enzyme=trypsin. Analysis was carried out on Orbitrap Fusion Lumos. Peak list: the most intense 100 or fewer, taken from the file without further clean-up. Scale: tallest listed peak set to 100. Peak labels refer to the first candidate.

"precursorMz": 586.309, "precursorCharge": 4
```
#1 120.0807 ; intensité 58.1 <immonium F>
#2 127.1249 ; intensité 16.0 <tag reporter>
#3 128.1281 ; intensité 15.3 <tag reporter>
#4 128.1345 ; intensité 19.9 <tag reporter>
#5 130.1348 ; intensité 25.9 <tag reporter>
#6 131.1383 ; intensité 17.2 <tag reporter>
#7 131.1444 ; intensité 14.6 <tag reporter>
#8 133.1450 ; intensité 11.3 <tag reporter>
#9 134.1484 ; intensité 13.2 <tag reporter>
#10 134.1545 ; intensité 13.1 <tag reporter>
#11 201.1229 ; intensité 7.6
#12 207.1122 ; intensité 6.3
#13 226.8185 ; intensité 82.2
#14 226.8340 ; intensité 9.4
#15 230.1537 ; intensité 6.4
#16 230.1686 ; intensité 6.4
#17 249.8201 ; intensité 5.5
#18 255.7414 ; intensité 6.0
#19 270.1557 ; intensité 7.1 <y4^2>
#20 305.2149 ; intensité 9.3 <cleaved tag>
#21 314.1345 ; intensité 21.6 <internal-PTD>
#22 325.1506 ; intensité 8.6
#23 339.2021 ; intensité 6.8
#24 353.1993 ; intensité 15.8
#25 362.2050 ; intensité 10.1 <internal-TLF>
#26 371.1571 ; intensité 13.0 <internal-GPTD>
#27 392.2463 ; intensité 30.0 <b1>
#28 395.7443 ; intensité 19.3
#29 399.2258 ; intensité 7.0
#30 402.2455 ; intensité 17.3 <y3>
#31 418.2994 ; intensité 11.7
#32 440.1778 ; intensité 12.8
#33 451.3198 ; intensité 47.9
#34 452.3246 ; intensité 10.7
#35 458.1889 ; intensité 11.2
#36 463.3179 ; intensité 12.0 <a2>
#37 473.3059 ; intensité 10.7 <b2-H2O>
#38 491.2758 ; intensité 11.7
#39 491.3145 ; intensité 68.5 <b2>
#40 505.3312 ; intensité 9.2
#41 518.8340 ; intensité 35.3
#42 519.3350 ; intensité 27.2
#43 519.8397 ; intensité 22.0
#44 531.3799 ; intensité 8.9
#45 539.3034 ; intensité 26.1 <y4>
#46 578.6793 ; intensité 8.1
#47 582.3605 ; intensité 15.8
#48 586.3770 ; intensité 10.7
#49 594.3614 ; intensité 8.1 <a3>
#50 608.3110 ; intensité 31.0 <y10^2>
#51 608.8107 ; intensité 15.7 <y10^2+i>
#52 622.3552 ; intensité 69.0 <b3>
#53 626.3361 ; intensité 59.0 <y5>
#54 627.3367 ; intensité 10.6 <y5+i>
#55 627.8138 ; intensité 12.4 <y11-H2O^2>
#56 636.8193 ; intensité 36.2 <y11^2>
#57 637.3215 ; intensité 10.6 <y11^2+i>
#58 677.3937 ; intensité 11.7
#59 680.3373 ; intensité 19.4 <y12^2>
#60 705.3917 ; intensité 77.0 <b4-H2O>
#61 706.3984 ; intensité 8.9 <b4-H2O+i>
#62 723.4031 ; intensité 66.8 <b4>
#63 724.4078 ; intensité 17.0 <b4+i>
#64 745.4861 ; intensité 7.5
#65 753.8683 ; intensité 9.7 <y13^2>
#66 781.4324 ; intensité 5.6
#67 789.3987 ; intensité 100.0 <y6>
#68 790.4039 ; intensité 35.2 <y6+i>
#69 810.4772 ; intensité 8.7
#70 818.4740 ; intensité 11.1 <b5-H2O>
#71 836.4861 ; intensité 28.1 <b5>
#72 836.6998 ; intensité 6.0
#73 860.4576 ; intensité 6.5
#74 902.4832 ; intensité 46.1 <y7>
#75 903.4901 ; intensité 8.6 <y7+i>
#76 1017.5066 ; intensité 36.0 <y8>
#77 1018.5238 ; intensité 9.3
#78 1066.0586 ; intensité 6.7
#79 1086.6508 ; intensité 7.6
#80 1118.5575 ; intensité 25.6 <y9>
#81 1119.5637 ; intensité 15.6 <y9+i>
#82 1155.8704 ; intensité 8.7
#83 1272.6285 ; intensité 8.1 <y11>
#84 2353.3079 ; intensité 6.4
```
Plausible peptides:
  (tmtpro)-SVMTLFSGPTDIYSHQVR, high
Mods: a TMTpro tag on the N-terminus | Formula: C98[13C]7H165N25[15N]2O31S | Calculated monoisotopic mass: 2341.2061 Da | Intensity explained: 70% | Backbone bonds with an ion: 15 of 17